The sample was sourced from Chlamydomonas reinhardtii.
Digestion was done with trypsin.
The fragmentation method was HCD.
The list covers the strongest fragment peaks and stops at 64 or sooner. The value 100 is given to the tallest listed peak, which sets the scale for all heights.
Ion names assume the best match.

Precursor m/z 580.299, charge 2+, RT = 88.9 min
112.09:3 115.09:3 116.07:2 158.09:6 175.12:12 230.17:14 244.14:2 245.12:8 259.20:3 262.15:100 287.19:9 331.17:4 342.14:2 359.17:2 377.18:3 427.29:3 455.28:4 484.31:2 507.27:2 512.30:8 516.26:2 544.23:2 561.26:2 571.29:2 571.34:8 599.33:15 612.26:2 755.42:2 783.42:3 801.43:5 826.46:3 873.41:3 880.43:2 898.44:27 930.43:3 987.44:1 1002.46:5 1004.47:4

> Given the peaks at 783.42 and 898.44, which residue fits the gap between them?
The two peaks differ by 115.02; this matches asparagine (N) with deamidation, residue mass 115.03.

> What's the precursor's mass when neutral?
Neutral mass: 1158.583 Da; formula: (m/z − 1.00728) × 2.

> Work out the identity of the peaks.
175.12 y1 +R
262.15 y2 +S
377.18 y3 +N[Deamidated]
561.26 y5 +PS
873.41 y9
287.19 b1 +[TMT6plex]-G
455.28 b3 +PA
512.30 b4 +G
599.33 b5 +S
783.42 b7 +PS
898.44 b8 +N[Deamidated]
158.09 y1-NH3
244.14 y2-H2O
245.12 y2-NH3
359.17 y3-H2O
544.23 y5-NH3
880.43 b8-H2O
259.20 a1
427.29 a3
484.31 a4
571.34 a5
755.42 a7
571.29 p-H2O^2
112.09 imm(R-NH3)
230.17 tag ion

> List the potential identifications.
1) [TMT6plex]-GPAGSPSN[Deamidated]SR | 0.99

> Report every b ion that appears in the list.
b1, b3, b4, b5, b7 and b8.

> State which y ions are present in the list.
y1, y2, y3, y5 and y9.